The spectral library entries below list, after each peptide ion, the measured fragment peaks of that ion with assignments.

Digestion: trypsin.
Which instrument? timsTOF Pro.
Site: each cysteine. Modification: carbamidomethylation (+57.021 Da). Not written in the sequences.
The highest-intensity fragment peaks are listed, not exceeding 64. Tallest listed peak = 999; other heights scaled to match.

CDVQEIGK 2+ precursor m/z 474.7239
{247.079, 103} {258.105, 122} {259.034, 107} {285.159, 116} {296.787, 111}
{297.670, 120} {302.124, 105} {302.162, 144} {308.145, 113} {309.564, 144}
{310.643, 136} {317.217, 257} [y3] {322.185, 144} {339.131, 111} {340.164, 134}
{341.695, 132} {357.121, 227} [b3-H2O] {360.186, 130} {368.140, 107} {375.135, 166} [b3]
{380.190, 180} {380.208, 134} {395.695, 130} {400.690, 193} {410.207, 111}
{412.128, 122} {412.609, 138} {425.270, 154} {429.220, 120} {446.245, 111}
{446.267, 213} [y4] {451.656, 207} {456.166, 107} {465.219, 105} {466.670, 109}
{472.197, 160} {479.264, 146} {486.245, 142} {488.214, 111} {495.311, 113}
{513.310, 146} {529.204, 132} {556.298, 118} [y5-H2O] {557.286, 207} [y5-NH3] {558.176, 105}
{564.274, 128} {574.322, 144} [y5] {575.318, 174} {614.216, 213} [b5-H2O] {637.377, 118}
{654.322, 118} {673.384, 466} [y6] {675.389, 138} {678.321, 105} {709.298, 111}
{717.318, 103} {759.335, 109} {776.356, 188} {788.408, 284} [y7] {793.370, 278}
{816.395, 120} {852.490, 172} {916.447, 237} {949.487, 999}
Chance of being right: 0.99

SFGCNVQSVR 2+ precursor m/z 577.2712
{137.407, 17} {231.041, 17} {234.140, 18} {244.106, 17} {258.050, 16}
{285.151, 17} {309.156, 32} {326.174, 17} {332.101, 40} [GCN internal] {348.155, 20}
{361.219, 42} [y3] {370.153, 18} {391.691, 18} {408.584, 23} {430.167, 62}
{438.140, 25} {446.199, 16} {457.737, 19} {458.168, 34} {461.696, 17}
{471.266, 47} [y4-H2O] {472.251, 95} [y4-NH3] {485.159, 17} {485.183, 19} {489.141, 17}
{489.272, 253} [y4] {489.310, 21} {496.199, 19} {496.246, 29} {514.157, 17}
{521.175, 17} {521.189, 17} {523.752, 17} {536.239, 17} {539.185, 17}
{541.222, 17} {546.268, 18} {561.141, 18} {571.346, 20} {579.192, 16}
{588.344, 294} [y5] {598.324, 33} {598.363, 22} {621.253, 20} {625.285, 19}
{628.254, 16} {634.280, 17} {646.260, 18} {660.361, 17} {685.360, 96} [y6-NH3]
{702.384, 399} [y6] {713.353, 21} {781.369, 17} {839.362, 20} {862.413, 227} [y7]
{862.453, 24} {895.414, 17} {902.414, 30} [y8-NH3] {919.436, 999} [y8] {919.471, 78}
{926.461, 22} {954.413, 18} {955.403, 17} {1025.438, 18}
Chance of being right: 0.99

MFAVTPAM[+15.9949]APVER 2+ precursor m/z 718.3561
{226.120, 25} {251.119, 194} [a2] {268.002, 23} {279.113, 87} [b2] {283.118, 19}
{335.169, 21} {350.150, 289} [b3] {352.163, 28} {380.164, 28} {406.176, 43}
{433.192, 38} {449.192, 43} {449.218, 39} [b4] {451.188, 19} {485.243, 26} [y9-H2O^2]
{500.279, 75} [y4] {503.277, 19} {532.253, 43} [b5-H2O] {544.280, 20} {550.268, 51} [b5]
{568.224, 24} {580.243, 24} {584.286, 21} {598.323, 21} {617.013, 19}
{632.324, 22} {637.809, 21} {677.356, 23} {701.840, 21} {709.330, 29}
{710.763, 25} {720.333, 42} {725.390, 25} [y7-CH4SO] {734.219, 25} {739.263, 32}
{740.271, 39} {759.395, 20} {789.396, 37} [y7] {795.367, 19} {822.444, 296} [y8-CH4SO]
{827.371, 19} {874.334, 35} {879.460, 32} {886.441, 999} [y8] {886.480, 30}
{906.484, 21} {923.492, 175} [y9-CH4SO] {931.472, 24} {962.469, 20} {972.513, 38}
{987.480, 90} {987.489, 477} [y9] {988.516, 34} {988.604, 28} {1022.562, 56} [y10-CH4SO]
{1086.553, 122} [y10] {1086.579, 61} {1140.611, 56} {1157.601, 75} [y11] {1304.666, 22} [y12]
{1327.670, 44} {1337.782, 21} {1435.602, 464} {1436.771, 74}
Chance of being right: 0.99